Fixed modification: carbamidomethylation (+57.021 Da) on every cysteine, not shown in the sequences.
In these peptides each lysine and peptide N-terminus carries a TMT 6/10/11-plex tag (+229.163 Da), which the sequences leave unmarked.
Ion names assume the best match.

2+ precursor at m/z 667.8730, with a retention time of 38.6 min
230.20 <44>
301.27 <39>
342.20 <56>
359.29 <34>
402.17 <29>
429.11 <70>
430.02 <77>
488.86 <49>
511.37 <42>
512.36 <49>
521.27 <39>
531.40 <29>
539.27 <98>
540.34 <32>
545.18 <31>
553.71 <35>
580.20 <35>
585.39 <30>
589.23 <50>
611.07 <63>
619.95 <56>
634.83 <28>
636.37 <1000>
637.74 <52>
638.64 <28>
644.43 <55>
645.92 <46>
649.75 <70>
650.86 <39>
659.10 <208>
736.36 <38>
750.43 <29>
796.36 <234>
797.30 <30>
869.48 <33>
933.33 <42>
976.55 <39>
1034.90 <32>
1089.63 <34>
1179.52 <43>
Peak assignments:
636.37  b4
796.36  y7
659.10  p-H2O^2
539.27  b3
342.20  y3-NH3
511.37  a3
933.33  y8
301.27  b1
521.27  b3-H2O
976.55  b7
1089.63  b8
359.29  y3
540.34  b3 isotope
585.39  y5
797.30  y7 isotope
402.17  b2
750.43  b5
Possible sequences:
1. ATHPNPEIAR	0.99
Modifications: only the fixed ones
Formula: C55[13C]4H96N17[15N]O17
Precursor mass error: +0.7 ppm
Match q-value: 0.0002
From protein: KIF-binding protein (PAPYR_6610, A0ABQ8UET0)
Residues: 81-90
Taxon: Paratrimastix pyriformis
Order not shown by the fragments: P6-E7, A9-R10

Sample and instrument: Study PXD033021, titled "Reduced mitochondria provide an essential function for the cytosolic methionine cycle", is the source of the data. Sampled organism(s): Paratrimastix pyriformis. Recorded for this sample: material: cells; tmt channels: differential centrifugation subcellular fractions (LOPIT). The protease here was trypsin. Spectra were recorded on Orbitrap Fusion using CID fragmentation. Low-resolution MS/MS; allow 0.5 m/z on fragment masses.